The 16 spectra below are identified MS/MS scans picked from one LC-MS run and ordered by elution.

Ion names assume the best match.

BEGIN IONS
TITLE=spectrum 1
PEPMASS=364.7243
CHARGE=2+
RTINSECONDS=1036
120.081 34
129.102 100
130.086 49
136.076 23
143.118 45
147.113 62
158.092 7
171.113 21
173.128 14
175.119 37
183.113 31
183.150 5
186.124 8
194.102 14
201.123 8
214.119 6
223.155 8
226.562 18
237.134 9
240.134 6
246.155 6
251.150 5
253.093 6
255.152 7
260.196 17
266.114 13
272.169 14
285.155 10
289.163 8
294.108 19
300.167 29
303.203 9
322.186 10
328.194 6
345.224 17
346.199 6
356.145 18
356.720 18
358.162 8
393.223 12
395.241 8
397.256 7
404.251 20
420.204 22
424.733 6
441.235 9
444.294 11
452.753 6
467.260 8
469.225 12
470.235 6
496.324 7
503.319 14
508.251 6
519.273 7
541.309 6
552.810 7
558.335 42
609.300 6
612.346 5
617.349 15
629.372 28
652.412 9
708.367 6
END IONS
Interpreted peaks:
175.119	y1
246.155	y2
345.224	y3
444.294	y4
558.335	y5
629.372	y6
171.113	b2
285.155	b3
158.092	y1-NH3
328.194	y3-NH3
541.309	y5-NH3
612.346	y6-NH3
143.118	a2
Putative peptide: VANVVAR
ID confidence: 0.99
Molecular formula: C31H57N11O9; Calculated mass: 727.4341 Da; Precursor mass error: -0.0 ppm; Intensity explained: 24%; Bond coverage: 6 of 6; Measured neutral mass: 727.434 Da

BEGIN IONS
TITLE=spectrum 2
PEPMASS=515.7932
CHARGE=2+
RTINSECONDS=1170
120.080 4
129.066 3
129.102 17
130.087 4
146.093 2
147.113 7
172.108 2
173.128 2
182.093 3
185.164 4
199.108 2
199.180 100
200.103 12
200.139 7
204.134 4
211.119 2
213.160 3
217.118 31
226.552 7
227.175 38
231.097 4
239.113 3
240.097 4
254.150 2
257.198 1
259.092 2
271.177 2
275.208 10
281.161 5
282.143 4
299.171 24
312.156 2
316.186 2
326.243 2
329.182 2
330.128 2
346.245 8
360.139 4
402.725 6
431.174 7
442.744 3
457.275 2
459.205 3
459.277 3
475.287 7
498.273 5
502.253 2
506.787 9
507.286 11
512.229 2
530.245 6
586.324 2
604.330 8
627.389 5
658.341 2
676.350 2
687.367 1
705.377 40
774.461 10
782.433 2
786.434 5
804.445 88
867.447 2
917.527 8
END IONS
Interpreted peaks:
147.113	y1
204.134	y2
627.389	y6
774.461	y7
442.744	b8++
129.102	y1-H2O
130.087	y1-NH3
239.113	b2-H2O
240.097	b2-NH3
867.447	b8-NH3
506.787	precursor-H2O++
507.286	precursor-NH3++
120.080	Imm-F
Putative peptide: QQFGRPIGK
ID confidence: 0.90
Molecular formula: C46H75N15O12; Calculated mass: 1029.5720 Da; Precursor mass error: -0.1 ppm; Intensity explained: 14%; Bond coverage: 4 of 8; Measured neutral mass: 1029.572 Da
Probable second peptide in the scan: LIVTEEAKK (2+), giving b2 227.175, y2 275.208, b3 326.243, y3 346.245, y4 475.287, y5 604.330, y6 705.377, y7 804.445, y8 917.527

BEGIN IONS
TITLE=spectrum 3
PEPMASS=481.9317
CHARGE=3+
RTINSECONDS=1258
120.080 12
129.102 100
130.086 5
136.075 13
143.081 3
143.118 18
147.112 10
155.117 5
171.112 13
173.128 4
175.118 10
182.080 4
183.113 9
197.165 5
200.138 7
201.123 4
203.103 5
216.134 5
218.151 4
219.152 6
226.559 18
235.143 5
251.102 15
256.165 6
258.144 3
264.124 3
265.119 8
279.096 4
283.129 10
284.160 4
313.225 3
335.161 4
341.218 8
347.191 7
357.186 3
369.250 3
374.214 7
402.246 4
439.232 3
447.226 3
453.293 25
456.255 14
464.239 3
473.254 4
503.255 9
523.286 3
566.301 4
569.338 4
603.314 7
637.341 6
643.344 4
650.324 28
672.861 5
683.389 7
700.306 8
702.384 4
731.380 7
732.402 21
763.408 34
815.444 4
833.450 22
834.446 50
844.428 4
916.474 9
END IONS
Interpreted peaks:
147.112	y1
347.191	y3
603.314	y6
702.384	y7
916.474	y9
566.301	y11++
637.341	y13++
672.861	y14++
171.112	b2
643.344	b7
129.102	y1-H2O
130.086	y1-NH3
258.144	y2-H2O
143.118	a2
Putative peptide: VAAASKDVVNAAAEK
ID confidence: 0.90
Molecular formula: C61H106N18O22; Calculated mass: 1442.7729 Da; Precursor mass error: +0.3 ppm; Intensity explained: 30%; Bond coverage: 9 of 14; Measured neutral mass: 1442.773 Da
Probable second peptide in the scan: KAIFEAQR (2+), giving y1 175.118, b2 200.138, b3 313.225, y3 374.214, y4 503.255, y5 650.324, y6 763.408, y7 834.446

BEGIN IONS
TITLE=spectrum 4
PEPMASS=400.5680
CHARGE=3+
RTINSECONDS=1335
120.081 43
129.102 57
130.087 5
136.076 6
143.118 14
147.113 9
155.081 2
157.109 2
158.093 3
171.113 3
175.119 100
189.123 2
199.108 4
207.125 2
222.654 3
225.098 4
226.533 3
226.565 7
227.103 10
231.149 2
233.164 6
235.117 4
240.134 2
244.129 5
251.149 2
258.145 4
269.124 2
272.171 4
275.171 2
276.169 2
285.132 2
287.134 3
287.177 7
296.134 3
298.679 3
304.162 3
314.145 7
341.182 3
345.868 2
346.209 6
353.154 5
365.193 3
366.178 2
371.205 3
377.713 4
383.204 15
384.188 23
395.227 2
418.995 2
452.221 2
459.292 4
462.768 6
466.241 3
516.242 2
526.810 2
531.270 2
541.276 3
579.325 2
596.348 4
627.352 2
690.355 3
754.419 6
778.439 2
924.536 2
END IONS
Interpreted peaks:
147.113	y1
275.171	y2
346.209	y3
459.292	y4
596.348	y5
298.679	y5++
754.419	y7
377.713	y7++
924.536	y9
462.768	y9++
526.810	y10++
276.169	b2
371.205	b7++
129.102	y1-H2O
130.087	y1-NH3
258.145	y2-NH3
579.325	y5-NH3
158.093	b3-H2O++
296.134	int. SAH
120.081	Imm-F
Putative peptide: FKGLSAHIAQK
ID confidence: 0.99
Molecular formula: C55H90N16O14; Calculated mass: 1198.6822 Da; Precursor mass error: -0.1 ppm; Intensity explained: 37%; Bond coverage: 8 of 10; Measured neutral mass: 1198.682 Da

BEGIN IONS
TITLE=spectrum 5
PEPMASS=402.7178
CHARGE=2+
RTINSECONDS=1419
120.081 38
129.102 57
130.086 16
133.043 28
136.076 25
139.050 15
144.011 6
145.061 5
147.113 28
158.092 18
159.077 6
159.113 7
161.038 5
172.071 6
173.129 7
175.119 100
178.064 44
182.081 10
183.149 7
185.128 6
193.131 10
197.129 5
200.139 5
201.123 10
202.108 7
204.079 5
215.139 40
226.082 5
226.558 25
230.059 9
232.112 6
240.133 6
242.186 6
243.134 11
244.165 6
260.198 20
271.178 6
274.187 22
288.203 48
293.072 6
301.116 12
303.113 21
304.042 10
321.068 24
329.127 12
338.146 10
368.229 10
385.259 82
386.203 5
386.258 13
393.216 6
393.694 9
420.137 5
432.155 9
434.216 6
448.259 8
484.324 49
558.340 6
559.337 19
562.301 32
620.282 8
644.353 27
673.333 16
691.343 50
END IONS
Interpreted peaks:
147.113	y1
260.198	y2
448.259	y4
562.301	y5
691.343	y6
243.134	b2
129.102	y1-H2O
130.086	y1-NH3
242.186	y2-H2O
673.333	y6-H2O
215.139	a2
Putative peptide: IENGMIK
ID confidence: 0.99
Molecular formula: C34H61N9O11S; Calculated mass: 803.4211 Da; Precursor mass error: -0.1 ppm; Intensity explained: 25%; Bond coverage: 5 of 6; Measured neutral mass: 803.421 Da

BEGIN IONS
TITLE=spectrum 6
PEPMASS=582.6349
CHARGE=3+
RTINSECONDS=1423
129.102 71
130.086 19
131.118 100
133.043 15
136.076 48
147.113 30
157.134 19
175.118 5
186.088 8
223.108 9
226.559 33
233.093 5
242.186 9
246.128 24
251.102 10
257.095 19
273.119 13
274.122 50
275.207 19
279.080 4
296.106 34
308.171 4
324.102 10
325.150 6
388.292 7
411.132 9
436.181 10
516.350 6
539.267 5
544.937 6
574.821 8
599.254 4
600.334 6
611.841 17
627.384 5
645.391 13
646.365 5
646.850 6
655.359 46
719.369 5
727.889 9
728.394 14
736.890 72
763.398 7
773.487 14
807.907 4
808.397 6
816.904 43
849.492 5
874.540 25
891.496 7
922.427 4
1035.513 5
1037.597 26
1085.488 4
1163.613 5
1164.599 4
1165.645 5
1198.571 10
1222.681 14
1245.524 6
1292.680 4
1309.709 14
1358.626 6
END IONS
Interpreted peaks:
147.113	y1
275.207	y2
388.292	y3
516.350	y4
645.391	y5
773.487	y6
874.540	y7
1037.597	y8
1165.645	y9
1222.681	y10
611.841	y10++
1309.709	y11
655.359	y11++
736.890	y12++
816.904	y13++
544.937	y13+++
274.122	b2
129.102	y1-H2O
130.086	y1-NH3
627.384	y5-H2O
574.821	y9-NH3++
1292.680	y11-NH3
646.850	y11-NH3++
727.889	y12-H2O++
807.907	y13-H2O++
808.397	y13-NH3++
246.128	a2
186.088	int. GQ
223.108	int. YS-CO
233.093	int. YS-H2O
242.186	int. LK
251.102	int. YS
273.119	int. SGQ
296.106	int. C[Carbamidomethyl]Y-CO
324.102	int. C[Carbamidomethyl]Y
411.132	int. C[Carbamidomethyl]YS
436.181	int. YSGQ
133.043	Imm-C(cam)
136.076	Imm-Y
728.394	y12-H2O++ iso1
Putative peptide: LC[Carbamidomethyl]YSGQYTKEQLKK
ID confidence: 0.99
Molecular formula: C77H124N20O24S; Calculated mass: 1744.8818 Da; Precursor mass error: +0.6 ppm; Intensity explained: 73%; Bond coverage: 13 of 13; Measured neutral mass: 1744.883 Da

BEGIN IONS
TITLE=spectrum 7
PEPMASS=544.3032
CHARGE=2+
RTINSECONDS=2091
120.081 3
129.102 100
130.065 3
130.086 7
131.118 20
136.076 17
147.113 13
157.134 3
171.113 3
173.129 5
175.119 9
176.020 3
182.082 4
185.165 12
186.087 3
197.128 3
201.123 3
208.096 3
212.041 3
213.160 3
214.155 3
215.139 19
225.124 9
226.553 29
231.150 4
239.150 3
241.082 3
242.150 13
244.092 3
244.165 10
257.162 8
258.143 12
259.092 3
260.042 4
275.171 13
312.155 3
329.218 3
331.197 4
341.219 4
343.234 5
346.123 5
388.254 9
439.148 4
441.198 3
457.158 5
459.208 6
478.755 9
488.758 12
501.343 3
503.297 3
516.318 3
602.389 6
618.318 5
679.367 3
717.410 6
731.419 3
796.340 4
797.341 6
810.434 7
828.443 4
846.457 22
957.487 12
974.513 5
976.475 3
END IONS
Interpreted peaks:
147.113	y1
275.171	y2
388.254	y3
501.343	y4
602.389	y5
717.410	y6
846.457	y7
974.513	y8
242.150	b2
129.102	y1-H2O
130.086	y1-NH3
257.162	y2-H2O
258.143	y2-NH3
828.443	y7-H2O
957.487	y8-NH3
478.755	y8-H2O++
225.124	b2-NH3
214.155	a2
346.123	int. EDT
459.208	int. EDTL
Putative peptide: IQEDTLIQK
ID confidence: 0.99
Molecular formula: C47H82N12O17; Calculated mass: 1086.5921 Da; Precursor mass error: -0.2 ppm; Intensity explained: 51%; Bond coverage: 8 of 8; Measured neutral mass: 1086.592 Da

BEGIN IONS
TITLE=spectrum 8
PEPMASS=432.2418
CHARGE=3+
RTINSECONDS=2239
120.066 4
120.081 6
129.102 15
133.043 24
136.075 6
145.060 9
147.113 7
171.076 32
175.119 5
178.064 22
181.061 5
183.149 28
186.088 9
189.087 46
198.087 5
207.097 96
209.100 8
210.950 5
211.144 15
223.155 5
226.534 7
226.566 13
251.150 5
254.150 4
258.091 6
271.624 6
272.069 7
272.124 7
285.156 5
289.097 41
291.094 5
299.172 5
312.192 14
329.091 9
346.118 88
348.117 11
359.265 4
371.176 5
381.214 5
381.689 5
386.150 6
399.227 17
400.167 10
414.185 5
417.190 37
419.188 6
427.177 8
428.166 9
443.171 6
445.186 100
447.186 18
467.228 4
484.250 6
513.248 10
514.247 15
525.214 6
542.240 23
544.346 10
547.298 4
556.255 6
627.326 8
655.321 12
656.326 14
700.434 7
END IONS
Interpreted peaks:
147.113	y1
359.265	y3
544.346	y5
700.434	y7
251.150	b2
467.228	b4
129.102	y1-H2O
223.155	a2
Putative peptide: HIDTQGVGQLVK
ID confidence: 0.90
Molecular formula: C56H95N17O18; Calculated mass: 1293.7041 Da; Precursor mass error: -0.4 ppm; Intensity explained: 6%; Bond coverage: 6 of 11; Measured neutral mass: 1293.704 Da

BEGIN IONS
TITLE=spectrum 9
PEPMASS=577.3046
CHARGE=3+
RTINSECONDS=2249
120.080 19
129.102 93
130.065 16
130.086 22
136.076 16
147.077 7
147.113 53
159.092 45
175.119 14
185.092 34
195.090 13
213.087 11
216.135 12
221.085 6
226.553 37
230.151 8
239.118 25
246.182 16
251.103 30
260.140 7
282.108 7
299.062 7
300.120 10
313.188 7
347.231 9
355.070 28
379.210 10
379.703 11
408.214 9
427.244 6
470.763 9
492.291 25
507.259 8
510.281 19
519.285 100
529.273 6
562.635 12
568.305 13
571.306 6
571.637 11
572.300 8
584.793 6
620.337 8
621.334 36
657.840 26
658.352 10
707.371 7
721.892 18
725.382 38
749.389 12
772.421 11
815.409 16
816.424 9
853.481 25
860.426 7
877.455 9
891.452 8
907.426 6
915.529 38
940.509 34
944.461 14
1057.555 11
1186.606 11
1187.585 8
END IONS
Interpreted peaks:
175.119	y1
379.210	y3
492.291	y4
621.334	y5
379.703	y6++
815.409	y7
408.214	y7++
944.461	y8
1057.555	y9
529.273	y9++
1186.606	y10
657.840	y11++
721.892	y12++
772.421	y13++
584.793	y10-H2O++
260.140	a2
571.306	precursor-H2O+++
571.637	precursor-NH3+++
120.080	Imm-F
159.092	Imm-W
Putative peptide: WTKKELEGHELFGR
ID confidence: 0.99
Molecular formula: C79H120N22O22; Calculated mass: 1728.8948 Da; Precursor mass error: -1.6 ppm; Intensity explained: 27%; Bond coverage: 12 of 13; Measured neutral mass: 1728.892 Da

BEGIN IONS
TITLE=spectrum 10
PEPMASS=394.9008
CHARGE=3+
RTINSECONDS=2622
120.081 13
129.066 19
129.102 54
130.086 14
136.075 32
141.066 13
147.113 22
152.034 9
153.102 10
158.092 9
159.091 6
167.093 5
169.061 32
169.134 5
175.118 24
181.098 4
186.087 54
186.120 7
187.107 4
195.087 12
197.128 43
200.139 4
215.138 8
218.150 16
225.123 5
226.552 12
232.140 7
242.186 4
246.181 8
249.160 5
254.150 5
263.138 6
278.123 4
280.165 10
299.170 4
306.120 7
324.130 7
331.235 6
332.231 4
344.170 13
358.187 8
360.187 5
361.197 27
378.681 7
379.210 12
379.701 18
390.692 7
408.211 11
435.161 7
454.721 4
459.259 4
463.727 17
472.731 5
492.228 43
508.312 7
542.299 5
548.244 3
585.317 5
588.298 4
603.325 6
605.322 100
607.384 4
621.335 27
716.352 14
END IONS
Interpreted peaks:
147.113	y1
218.150	y2
331.235	y3
242.186	b2
129.102	y1-H2O
130.086	y1-NH3
200.139	y2-H2O
169.134	b3-H2O++
136.075	Imm-Y
Putative peptide: LKLYGNYIAK
ID confidence: 0.90
Molecular formula: C57H91N13O14; Calculated mass: 1181.6808 Da; Precursor mass error: -0.2 ppm; Intensity explained: 18%; Bond coverage: 4 of 9; Measured neutral mass: 1181.681 Da

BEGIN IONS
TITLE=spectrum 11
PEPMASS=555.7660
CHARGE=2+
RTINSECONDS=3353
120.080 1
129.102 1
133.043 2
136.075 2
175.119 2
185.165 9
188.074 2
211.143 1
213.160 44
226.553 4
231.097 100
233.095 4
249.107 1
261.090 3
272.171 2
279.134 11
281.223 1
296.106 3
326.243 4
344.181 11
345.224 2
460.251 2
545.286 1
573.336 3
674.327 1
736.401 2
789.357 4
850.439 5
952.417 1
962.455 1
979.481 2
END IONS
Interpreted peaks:
175.119	y1
345.224	y3
460.251	y4
573.336	y5
736.401	y6
850.439	y7
979.481	y8
261.090	b2
962.455	y8-NH3
233.095	a2
136.075	Imm-Y
Putative peptide: MENYLDAVR
ID confidence: 0.90
Molecular formula: C47H75N13O16S; Calculated mass: 1109.5175 Da; Precursor mass error: -0.1 ppm; Intensity explained: 12%; Bond coverage: 7 of 8; Measured neutral mass: 1109.517 Da

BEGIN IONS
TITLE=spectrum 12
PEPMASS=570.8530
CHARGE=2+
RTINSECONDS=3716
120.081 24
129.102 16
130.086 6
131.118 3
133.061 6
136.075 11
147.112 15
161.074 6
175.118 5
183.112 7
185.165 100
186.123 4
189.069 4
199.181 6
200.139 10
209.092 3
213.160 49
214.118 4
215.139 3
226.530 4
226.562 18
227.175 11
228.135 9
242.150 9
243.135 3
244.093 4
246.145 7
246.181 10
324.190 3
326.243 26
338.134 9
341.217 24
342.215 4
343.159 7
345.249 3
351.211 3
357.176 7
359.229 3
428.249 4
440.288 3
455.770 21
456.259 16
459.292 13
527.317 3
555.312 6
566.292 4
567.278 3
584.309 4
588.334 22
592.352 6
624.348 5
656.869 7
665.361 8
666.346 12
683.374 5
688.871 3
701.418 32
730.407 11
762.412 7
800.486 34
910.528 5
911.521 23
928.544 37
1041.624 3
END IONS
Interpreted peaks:
147.112	y1
246.181	y2
345.249	y3
459.292	y4
588.334	y5
701.418	y6
351.211	y6++
800.486	y7
928.544	y8
1041.624	y9
213.160	b2
341.217	b3
440.288	b4
129.102	y1-H2O
130.086	y1-NH3
910.528	y8-H2O
911.521	y8-NH3
455.770	y8-H2O++
456.259	y8-NH3++
324.190	b3-NH3
185.165	a2
186.123	int. NV-CO
200.139	int. QV-CO
214.118	int. NV
215.139	int. IE-CO
228.135	int. QV
242.150	int. IQ
243.135	int. IE
244.093	int. EN
343.159	int. ENV
357.176	int. IEN
Putative peptide: VIQVIENVVK
ID confidence: 0.99
Molecular formula: C52H93N13O15; Calculated mass: 1139.6914 Da; Precursor mass error: +0.0 ppm; Intensity explained: 67%; Bond coverage: 9 of 9; Measured neutral mass: 1139.691 Da

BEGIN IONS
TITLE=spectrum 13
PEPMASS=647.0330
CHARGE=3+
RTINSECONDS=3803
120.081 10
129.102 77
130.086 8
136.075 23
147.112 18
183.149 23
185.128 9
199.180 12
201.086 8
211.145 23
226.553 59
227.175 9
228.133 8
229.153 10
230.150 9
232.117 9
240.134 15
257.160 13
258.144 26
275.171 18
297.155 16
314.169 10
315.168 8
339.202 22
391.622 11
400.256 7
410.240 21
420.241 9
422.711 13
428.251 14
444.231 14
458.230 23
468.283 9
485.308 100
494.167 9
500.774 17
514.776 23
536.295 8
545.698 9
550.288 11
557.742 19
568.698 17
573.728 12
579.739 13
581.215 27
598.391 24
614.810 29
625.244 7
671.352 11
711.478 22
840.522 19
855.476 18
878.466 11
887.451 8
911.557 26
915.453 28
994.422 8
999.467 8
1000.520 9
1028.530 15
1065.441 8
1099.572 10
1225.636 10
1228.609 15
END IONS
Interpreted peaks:
147.112	y1
275.171	y2
485.308	y4
598.391	y5
711.478	y6
840.522	y7
911.557	y8
855.476	y15++
230.150	b2
422.711	b7++
915.453	b8
458.230	b8++
1028.530	b9
514.776	b9++
1099.572	b10
550.288	b10++
1228.609	b11
614.810	b11++
671.352	b12++
129.102	y1-H2O
130.086	y1-NH3
257.160	y2-H2O
258.144	y2-NH3
468.283	y4-NH3
887.451	a8
183.149	int. LP-CO
185.128	int. AL
199.180	int. LL-CO
201.086	int. EA
211.145	int. LP
227.175	int. LL
314.169	int. LAE
339.202	int. PLQ
Putative peptide: TKEEREAALAELLPLQK
ID confidence: 0.99
Molecular formula: C85H147N23O28; Calculated mass: 1938.0786 Da; Precursor mass error: -0.7 ppm; Intensity explained: 62%; Bond coverage: 10 of 16; Measured neutral mass: 1938.077 Da

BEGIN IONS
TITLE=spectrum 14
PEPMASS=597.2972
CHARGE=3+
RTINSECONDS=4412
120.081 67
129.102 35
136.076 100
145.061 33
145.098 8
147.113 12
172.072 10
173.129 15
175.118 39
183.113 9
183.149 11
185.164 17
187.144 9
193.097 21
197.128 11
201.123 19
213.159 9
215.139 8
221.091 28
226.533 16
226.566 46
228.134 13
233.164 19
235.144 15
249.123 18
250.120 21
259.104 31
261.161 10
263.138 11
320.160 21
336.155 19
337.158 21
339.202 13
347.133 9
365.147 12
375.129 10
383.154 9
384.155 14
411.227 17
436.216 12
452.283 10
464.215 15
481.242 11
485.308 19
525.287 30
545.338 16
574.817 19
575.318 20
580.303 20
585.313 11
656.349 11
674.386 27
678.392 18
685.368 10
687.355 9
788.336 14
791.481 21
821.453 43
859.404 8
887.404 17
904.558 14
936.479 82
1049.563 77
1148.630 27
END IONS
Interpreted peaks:
175.118	y1
545.338	y4
674.386	y5
821.453	y6
411.227	y6++
936.479	y7
1049.563	y8
525.287	y8++
1148.630	y9
574.817	y9++
656.349	y10++
145.061	b2
259.104	b3
172.072	int. GN
185.164	int. VL-CO
193.097	int. YG-CO
213.159	int. VL
221.091	int. YG
235.144	int. YV-CO
263.138	int. YV
320.160	int. GYV
384.155	int. YGY
120.081	Imm-F
136.076	Imm-Y
575.318	y9++ iso1
Putative peptide: SGNYGYVLDFEEKIR
ID confidence: 0.99
Molecular formula: C81H120N20O26; Calculated mass: 1788.8683 Da; Precursor mass error: +0.8 ppm; Intensity explained: 57%; Bond coverage: 10 of 14; Measured neutral mass: 1788.870 Da

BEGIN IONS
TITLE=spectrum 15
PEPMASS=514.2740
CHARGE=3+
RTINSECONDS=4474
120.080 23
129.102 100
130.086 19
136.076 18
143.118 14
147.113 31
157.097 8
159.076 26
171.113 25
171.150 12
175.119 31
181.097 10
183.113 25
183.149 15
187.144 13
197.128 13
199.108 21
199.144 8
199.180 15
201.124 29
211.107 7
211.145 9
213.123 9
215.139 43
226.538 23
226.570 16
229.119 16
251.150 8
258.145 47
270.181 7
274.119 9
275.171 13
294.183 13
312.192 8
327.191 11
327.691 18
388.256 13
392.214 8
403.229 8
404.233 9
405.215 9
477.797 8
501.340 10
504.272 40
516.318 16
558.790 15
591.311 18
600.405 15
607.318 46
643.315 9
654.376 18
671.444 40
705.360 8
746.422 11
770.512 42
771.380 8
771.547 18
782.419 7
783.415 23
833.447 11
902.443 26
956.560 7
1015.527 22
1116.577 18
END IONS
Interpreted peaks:
147.113	y1
902.443	y7
1015.527	y8
1116.577	y9
558.790	y9++
607.318	y10++
405.215	y10+++
229.119	b2
129.102	y1-H2O
130.086	y1-NH3
211.107	b2-H2O
201.124	a2
294.183	int. PTL-H2O
312.192	int. PTL
120.080	Imm-F
136.076	Imm-Y
Putative peptide: EVVPTLMKEFGYK
ID confidence: 0.99
Molecular formula: C72H113N15O20S; Calculated mass: 1539.8007 Da; Precursor mass error: -0.3 ppm; Intensity explained: 34%; Bond coverage: 6 of 12; Measured neutral mass: 1539.800 Da

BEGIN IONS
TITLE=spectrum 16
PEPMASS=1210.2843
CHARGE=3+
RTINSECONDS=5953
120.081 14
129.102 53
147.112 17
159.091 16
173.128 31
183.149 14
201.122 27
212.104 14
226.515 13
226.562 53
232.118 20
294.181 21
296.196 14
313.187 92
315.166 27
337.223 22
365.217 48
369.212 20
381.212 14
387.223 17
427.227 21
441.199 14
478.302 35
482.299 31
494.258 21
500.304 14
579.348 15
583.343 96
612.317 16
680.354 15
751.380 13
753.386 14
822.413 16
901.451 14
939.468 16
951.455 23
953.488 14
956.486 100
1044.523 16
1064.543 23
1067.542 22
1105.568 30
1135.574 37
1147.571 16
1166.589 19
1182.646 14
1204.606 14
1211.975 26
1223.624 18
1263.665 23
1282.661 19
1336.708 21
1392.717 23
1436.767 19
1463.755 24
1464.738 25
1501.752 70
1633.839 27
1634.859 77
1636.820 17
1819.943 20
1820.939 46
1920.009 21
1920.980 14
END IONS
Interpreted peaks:
147.112	y1
294.181	y2
365.217	y3
494.258	y4
751.380	y6
822.413	y7
951.455	y8
1064.543	y9
1135.574	y10
1263.665	y11
1392.717	y12
1463.755	y13
1501.752	y28++
1105.568	y31+++
201.122	b2
315.166	b3
1067.542	b10
1166.589	b11
1223.624	b12
612.317	b12++
1336.708	b13
129.102	y1-H2O
753.386	b15-NH3++
953.488	b19-H2O++
173.128	a2
1204.606	precursor-NH3+++
313.187	int. PSK
387.223	int. IVSS
427.227	int. NPSK
441.199	int. PDEV
120.081	Imm-F
159.091	Imm-W
Putative peptide: SINPSKPDEVVGIVSSANEELAEKALEAAWEAFK
ID confidence: 0.99
Molecular formula: C161H254N40O55; Calculated mass: 3627.8308 Da; Precursor mass error: +0.1 ppm; Intensity explained: 49%; Bond coverage: 19 of 33; Measured neutral mass: 3627.831 Da

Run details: Sample from Fervidobacterium pennivorans DSM 9078. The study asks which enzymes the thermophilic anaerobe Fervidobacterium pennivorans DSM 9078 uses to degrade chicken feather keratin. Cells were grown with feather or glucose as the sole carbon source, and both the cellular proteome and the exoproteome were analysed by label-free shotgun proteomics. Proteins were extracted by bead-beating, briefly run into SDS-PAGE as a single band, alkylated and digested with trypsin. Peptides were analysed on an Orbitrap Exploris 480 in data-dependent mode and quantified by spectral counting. Cleaved with trypsin. Source instrument: Orbitrap Exploris 480.